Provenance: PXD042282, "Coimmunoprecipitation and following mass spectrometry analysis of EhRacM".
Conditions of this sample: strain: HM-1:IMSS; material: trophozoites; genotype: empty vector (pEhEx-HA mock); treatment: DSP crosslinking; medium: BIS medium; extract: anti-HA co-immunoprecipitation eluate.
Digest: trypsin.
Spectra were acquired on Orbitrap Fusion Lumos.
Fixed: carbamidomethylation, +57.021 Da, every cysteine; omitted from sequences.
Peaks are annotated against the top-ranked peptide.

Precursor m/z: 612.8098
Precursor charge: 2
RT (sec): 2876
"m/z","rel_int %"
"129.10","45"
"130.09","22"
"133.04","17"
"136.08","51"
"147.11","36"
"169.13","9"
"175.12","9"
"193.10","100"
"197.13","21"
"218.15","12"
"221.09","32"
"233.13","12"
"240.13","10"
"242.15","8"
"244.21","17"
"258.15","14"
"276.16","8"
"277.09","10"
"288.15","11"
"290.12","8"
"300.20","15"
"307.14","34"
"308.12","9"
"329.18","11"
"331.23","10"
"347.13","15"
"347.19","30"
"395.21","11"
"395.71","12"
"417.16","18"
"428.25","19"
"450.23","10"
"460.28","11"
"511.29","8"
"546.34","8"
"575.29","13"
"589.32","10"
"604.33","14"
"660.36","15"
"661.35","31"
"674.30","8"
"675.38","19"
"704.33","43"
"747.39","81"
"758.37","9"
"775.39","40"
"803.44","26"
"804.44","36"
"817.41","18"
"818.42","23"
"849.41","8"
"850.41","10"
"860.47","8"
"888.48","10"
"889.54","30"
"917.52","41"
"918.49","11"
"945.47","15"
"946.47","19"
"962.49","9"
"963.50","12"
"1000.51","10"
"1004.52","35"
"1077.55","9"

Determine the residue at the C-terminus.
K, that is, lysine.

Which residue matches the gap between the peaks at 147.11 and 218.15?
Difference 71.04, in line with alanine (A) (residue mass 71.04).

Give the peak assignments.
147.11 y1+
218.15 y2+
331.23 y3+
460.28 y4+
589.32 y5+
660.36 y6+
747.39 y7+
860.47 y8+
1004.52 y10+
221.09 b2+
308.12 b3+
129.10 y1-H2O+
130.09 y1-NH3+
575.29 y11-H2O++
290.12 b3-H2O+
347.13 b4-H2O+
193.10 a2+
240.13 internal SGI-H2O
258.15 internal SGI
417.16 internal SAEE
136.08 immonium Y

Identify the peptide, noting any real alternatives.
- GYSGISAEEIAK (confidence 99%)
Probably co-isolated: KAEVM(ox)EIQINGGSIAEK/3 at m/z 611.65, with y2+ 276.16, b3+ 329.18, y3+ 347.19, b4+ 428.25, y6+ 604.33, y7+ 661.35, b6+ 704.33, y8+ 775.39, b7+ 817.41, y9+ 888.48, b8+ 945.47